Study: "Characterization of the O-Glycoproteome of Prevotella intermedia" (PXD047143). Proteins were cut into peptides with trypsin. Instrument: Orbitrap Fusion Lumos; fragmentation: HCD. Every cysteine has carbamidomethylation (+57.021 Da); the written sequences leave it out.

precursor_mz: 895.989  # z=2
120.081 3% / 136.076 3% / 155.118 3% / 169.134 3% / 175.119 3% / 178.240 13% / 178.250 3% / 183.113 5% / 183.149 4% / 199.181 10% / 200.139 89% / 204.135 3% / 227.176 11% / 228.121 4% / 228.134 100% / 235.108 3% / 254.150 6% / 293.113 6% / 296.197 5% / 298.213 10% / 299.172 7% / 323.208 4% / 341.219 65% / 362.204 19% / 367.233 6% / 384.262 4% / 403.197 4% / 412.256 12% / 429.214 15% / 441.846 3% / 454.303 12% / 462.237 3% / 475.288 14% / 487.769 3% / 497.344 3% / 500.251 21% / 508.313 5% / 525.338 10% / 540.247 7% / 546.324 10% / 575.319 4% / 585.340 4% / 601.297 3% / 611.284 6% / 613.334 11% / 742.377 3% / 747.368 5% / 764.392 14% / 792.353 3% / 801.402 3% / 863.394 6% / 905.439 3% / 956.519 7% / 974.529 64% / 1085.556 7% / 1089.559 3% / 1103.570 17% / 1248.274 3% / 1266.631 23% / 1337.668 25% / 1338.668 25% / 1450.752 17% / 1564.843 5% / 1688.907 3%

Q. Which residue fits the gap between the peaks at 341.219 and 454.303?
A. The gap amounts to 113.084; the matching residue is leucine or isoleucine (L/I) at residue mass 113.084.

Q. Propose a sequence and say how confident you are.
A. NIILAYEPIW(+31.99)AIGTGK - 90%

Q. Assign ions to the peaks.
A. 136.08 imm. Y | 199.18 internal II-CO | 200.14 a2 | 204.14 y2 | 227.18 internal II | 228.13 b2 | 235.11 internal AY | 293.11 internal YE | 298.21 internal ILA | 323.21 b3-H2O | 341.22 b3 | 362.20 y4 | 403.20 internal IW(+31.99)A | 429.21 internal PIW(+31.99) | 454.30 b4 | 475.29 y5 | 487.77 y9 2+ | 497.34 a5 | 500.25 internal PIW(+31.99)A | 508.31 b5-NH3 | 525.34 b5 | 546.32 y6 | 613.33 internal PIW(+31.99)AI | 747.37 y7-NH3 | 764.39 y7 | 956.52 y9-H2O | 974.53 y9 | 1085.56 y10-H2O | 1103.57 y10 | 1266.63 y11 | 1337.67 y12 | 1338.67 y12 13C | 1450.75 y13

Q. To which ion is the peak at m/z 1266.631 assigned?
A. m/z 1266.631: y11, the last 11 residues (YEPIWAIGTGK), charge 1+.

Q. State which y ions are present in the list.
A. y2, y4, y5, y6, y7, y9, y10, y11, y12 and y13.

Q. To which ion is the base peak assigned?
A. The annotation at m/z 228.134 is b2, which stands for the first 2 residues (NI), charge 1+.